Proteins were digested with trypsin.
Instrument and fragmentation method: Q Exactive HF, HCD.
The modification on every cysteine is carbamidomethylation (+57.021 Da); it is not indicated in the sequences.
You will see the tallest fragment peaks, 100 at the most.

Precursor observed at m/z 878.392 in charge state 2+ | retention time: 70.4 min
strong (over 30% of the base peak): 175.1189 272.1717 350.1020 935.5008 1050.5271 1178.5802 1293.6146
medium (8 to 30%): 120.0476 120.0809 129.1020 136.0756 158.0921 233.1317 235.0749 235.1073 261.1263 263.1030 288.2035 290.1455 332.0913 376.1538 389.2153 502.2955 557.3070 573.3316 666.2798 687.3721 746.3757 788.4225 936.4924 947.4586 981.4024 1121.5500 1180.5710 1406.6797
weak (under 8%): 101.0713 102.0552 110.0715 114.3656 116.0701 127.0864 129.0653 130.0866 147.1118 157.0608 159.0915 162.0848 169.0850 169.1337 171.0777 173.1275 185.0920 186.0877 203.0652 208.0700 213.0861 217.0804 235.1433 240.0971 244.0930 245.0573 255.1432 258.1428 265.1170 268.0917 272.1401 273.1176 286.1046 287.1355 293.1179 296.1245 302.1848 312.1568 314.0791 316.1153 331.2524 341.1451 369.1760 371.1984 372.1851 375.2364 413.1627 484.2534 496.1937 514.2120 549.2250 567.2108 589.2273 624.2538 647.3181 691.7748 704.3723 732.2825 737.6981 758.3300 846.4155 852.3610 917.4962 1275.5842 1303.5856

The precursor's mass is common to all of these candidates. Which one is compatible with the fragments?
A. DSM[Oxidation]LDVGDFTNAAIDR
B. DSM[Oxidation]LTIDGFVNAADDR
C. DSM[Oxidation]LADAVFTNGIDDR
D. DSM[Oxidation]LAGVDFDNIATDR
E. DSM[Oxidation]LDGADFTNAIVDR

Option E.

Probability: 99%
Peak identities:
  101.0713 GA-CO internal
  120.0809 F immonium
  129.0653 GA internal
  158.0921 y1-NH3+
  175.1189 y1+
  186.0877 NA internal
  203.0652 b2+
  233.1317 M[Oxidation]L-CO internal
  235.0749 SM[Oxidation] internal
  235.1073 DF-CO internal
  244.0930 DGA internal
  261.1263 M[Oxidation]L internal
  263.1030 DF internal
  272.1401 y2-H2O+
  273.1176 y2-NH3+
  286.1046 b3-CH4SO+
  287.1355 TNA internal
  290.1455 y2+
  332.0913 b3-H2O+
  350.1020 b3+
  371.1984 y3-H2O+
  372.1851 y3-NH3+
  376.1538 M[Oxidation]LD internal
  389.2153 y3+
  502.2955 y4+
  514.2120 b5-CH4SO+
  573.3316 y5+
  647.3181 y12++
  687.3721 y6+
  788.4225 y7+
  917.4962 y8-H2O+
  935.5008 y8+
  1050.5271 y9+
  1121.5500 y10+
  1178.5802 y11+
  1275.5842 y12-H2O+
  1293.6146 y12+
  1303.5856 b13-CH4SO+
  1406.6797 y13+